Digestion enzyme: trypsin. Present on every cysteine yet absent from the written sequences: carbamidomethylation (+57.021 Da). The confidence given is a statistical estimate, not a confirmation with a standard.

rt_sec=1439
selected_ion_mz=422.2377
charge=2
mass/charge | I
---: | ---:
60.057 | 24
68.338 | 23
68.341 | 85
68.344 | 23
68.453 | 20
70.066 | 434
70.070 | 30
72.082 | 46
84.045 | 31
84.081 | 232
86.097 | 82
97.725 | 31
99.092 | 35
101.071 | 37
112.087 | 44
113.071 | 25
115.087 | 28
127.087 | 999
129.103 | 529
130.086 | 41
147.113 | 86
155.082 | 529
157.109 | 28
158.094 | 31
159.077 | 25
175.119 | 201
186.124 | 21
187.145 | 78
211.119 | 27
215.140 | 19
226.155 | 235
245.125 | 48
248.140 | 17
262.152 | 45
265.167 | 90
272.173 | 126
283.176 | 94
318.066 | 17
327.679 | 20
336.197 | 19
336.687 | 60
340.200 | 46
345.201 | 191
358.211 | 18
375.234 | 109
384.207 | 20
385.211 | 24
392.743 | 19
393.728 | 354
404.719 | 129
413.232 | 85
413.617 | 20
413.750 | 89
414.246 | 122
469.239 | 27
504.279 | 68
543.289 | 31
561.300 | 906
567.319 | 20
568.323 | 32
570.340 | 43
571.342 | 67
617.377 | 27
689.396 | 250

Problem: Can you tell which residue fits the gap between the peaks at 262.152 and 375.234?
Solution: Measured gap 113.082 versus residue mass 113.084: a match to leucine or isoleucine (L/I).

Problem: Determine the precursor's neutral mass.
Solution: 842.461 Da. Working: subtract the proton mass 1.00728 from the m/z, then multiply by 2.

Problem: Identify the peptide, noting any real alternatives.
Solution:
#1 GPKGELSR (confidence 0.99)

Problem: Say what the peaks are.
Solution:
70.07 → P immonium
84.05 → E-H2O immonium
84.08 → K-NH3 immonium
86.10 → L/I immonium
112.09 → R-NH3 immonium
127.09 → a2
155.08 → b2
157.11 → y1-H2O
158.09 → y1-NH3
175.12 → y1
186.12 → internal-KG
226.16 → internal-PK
245.13 → y2-NH3
262.15 → y2
265.17 → b3-H2O
283.18 → b3
336.20 → y6-H2O 2+
336.69 → y6-NH3 2+
340.20 → b4
345.20 → y6 2+
358.21 → y3-NH3
375.23 → y3
385.21 → y7-NH3 2+
393.73 → y7 2+
413.23 → precursor-H2O 2+
469.24 → b5
504.28 → y4
543.29 → y5-H2O
561.30 → y5
689.40 → y6